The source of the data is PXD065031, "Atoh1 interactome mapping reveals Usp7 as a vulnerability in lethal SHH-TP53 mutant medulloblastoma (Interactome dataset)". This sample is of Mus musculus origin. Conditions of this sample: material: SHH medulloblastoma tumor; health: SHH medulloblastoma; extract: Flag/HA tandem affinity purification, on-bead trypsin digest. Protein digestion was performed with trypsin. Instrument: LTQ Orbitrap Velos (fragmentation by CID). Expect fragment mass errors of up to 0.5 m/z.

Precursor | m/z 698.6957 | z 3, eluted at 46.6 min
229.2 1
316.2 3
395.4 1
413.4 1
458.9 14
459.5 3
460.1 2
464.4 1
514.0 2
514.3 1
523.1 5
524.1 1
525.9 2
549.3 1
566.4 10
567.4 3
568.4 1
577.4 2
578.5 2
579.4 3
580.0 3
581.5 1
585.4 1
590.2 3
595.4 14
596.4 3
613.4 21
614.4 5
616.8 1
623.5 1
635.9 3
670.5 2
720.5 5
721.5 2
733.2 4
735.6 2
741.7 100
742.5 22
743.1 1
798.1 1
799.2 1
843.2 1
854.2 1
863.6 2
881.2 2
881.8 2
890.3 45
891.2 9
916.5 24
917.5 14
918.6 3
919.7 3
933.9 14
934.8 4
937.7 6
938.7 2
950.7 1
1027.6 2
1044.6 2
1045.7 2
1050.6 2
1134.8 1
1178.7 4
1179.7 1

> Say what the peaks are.
y6: 720.5
y8: 916.5
y8^2+: 458.9
y9: 1044.6
y10^2+: 579.4
y11^2+: 635.9
y14^2+: 741.7
y17^2+: 890.3
y18^2+: 933.9
b3: 316.2
b6: 613.4
b10: 937.7
b11: 1050.6
b11^2+: 525.9
b12: 1178.7
b6-H2O: 595.4
b6-H2O 13C: 596.4
b6 13C: 614.4
y6 13C: 721.5
y8 13C: 917.5
b10 13C: 938.7
b12 13C: 1179.7

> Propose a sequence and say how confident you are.
DLSPSLPGGILQPVQEDNSK, 0.99

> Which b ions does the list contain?
b3, b6, b10, b11 and b12.

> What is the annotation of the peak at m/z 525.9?
Identity of m/z 525.9: b11^2+ - the first 11 residues (DLSPSLPGGIL), charge 2+.

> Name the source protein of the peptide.
Transcription factor Atoh1 (Atoh1, P48985), residues 307 to 326.

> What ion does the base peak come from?
At m/z 741.7 the ion is y14^2+, which denotes the last 14 residues (PGGILQPVQEDNSK), charge 2+.